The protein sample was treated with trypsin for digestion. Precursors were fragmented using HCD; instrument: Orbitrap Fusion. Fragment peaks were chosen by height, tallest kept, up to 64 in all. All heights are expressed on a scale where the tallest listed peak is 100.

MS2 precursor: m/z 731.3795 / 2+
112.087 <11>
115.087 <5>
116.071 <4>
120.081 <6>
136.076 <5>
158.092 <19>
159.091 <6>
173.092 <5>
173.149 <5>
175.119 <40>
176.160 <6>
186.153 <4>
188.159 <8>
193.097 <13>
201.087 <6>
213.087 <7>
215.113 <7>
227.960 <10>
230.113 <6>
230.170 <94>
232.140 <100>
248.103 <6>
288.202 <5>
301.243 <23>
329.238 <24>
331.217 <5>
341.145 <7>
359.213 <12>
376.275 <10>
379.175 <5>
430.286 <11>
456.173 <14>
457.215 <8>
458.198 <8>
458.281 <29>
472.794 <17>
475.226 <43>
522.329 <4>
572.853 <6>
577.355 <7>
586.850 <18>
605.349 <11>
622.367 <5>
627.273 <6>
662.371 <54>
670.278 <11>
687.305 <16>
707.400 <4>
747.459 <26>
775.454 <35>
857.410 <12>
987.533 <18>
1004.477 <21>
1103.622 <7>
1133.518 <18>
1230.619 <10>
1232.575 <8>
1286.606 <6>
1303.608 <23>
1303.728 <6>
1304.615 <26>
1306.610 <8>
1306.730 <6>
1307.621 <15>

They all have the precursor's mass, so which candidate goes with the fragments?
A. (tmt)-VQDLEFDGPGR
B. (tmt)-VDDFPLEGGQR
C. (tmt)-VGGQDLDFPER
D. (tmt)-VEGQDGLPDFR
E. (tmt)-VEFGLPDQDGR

Option E: (tmt)-VEFGLPDQDGR. b and y ions that find a matching peak: 5 for A, 3 for B, 3 for C, 5 for D and 14 for E.

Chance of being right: 99%
Ion assignments: y(1)+ at 175.119, y(2)+ at 232.140, y(4)+ at 475.226, y(6)+ at 687.305, y(8)+ at 857.410, y(9)+ at 1004.477, y(10)+ at 1133.518, b(1)+ at 329.238, b(2)+ at 458.281, b(3)+ at 605.349, b(4)+ at 662.371, b(5)+ at 775.454, b(7)+ at 987.533, b(9)+ at 1230.619, y(1)-NH3+ at 158.092, y(2)-NH3+ at 215.113, y(4)-H2O+ at 457.215, y(4)-NH3+ at 458.198, y(6)-NH3+ at 670.278, a(1)+ at 301.243, a(2)+ at 430.286, a(3)+ at 577.355, a(5)+ at 747.459, int. PD at 213.087, int. PDQ at 341.145, int. PDQD at 456.173, immonium R-NH3 at 112.087, immonium F at 120.081, tag ion at 230.170